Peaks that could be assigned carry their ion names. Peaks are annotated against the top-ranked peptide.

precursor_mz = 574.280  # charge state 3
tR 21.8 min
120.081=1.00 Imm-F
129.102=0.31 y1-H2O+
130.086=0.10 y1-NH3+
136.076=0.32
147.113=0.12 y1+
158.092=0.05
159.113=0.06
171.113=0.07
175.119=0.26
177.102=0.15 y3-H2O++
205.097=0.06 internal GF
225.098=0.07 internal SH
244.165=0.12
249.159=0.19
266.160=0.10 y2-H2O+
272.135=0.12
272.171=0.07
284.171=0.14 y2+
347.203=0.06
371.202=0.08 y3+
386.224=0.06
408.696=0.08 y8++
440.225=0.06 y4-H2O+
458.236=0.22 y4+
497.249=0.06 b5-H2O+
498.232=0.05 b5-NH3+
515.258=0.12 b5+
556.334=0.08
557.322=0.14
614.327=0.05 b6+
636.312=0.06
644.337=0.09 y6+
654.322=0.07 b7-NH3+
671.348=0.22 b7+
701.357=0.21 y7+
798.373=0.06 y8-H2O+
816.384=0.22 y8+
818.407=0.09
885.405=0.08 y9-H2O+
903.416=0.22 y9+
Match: KNNASVGFSN[Deamidated]GSVSSHK, probability 0.99
Elemental formula: C71H113N23O27; Calculated monoisotopic mass: 1719.8176 Da; Intensity explained: 70%; Cleavages seen: 11 of 16; Order not shown by the fragments: K1-S5, S12-V13

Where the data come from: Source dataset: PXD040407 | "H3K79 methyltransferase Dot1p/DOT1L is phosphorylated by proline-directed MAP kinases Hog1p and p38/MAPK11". The sample was obtained from Saccharomyces cerevisiae. The study maps sites on the H3K79 methyltransferase Dot1p that are phosphorylated by the MAP kinase Hog1p, using in vitro kinase assays with dead-kinase controls (Hog1p-K52R, Hog1p-D144A) to rule out co-purified kinases. This entry holds one run: Dot1p purified from a yeast hog1 slt2 double-knockout strain. The sample: material: purified Dot1p protein (gel band). Digestion protease: trypsin. Run on Q Exactive HF.